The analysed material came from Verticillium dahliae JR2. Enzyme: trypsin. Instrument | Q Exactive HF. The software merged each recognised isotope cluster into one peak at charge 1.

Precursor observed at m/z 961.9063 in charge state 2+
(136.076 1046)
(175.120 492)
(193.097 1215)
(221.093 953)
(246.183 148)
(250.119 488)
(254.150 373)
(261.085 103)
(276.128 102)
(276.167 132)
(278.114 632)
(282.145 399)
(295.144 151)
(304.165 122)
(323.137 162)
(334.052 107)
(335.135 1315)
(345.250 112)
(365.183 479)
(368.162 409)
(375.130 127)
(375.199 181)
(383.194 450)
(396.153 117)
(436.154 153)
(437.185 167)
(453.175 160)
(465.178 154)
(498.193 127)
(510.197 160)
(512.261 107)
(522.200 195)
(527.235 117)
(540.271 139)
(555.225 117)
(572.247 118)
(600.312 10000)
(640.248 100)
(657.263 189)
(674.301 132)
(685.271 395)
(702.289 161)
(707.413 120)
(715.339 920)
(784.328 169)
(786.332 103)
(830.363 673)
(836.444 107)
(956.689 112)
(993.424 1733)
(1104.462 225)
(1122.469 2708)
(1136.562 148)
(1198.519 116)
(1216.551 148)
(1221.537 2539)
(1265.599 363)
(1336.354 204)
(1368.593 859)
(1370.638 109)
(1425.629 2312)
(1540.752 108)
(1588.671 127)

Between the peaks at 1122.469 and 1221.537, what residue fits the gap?
Subtraction gives 99.068, which matches the residue mass of valine (V) (99.068).

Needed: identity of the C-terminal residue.
That is arginine (R).

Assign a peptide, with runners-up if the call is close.
GYNYGFVEYDDPGAAER
Confidence: 90%

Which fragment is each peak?
136.08 [imm(Y)], 175.12 [y1], 193.10 [a2], 221.09 [b2], 250.12 [int YN-CO], 278.11 [int YN], 304.17 [y2], 335.14 [b3], 368.16 [int YGF], 375.20 [y3], 498.19 [b4], 555.23 [b5], 600.31 [y6], 685.27 [b6-NH3], 702.29 [b6], 715.34 [y7], 784.33 [b7-NH3], 786.33 [y14-NH3++], 830.36 [y8], 993.42 [y9], 1104.46 [y10-H2O], 1122.47 [y10], 1221.54 [y11], 1368.59 [y12], 1425.63 [y13], 1588.67 [y14]

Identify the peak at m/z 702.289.
The peak at m/z 702.289 is the ion b6, which here means the first 6 residues (GYNYGF), charge 1+.

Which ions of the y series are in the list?
y1, y2, y3, y6, y7, y8, y9, y10, y11, y12, y13 and y14.

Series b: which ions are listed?
b2, b3, b4, b5 and b6.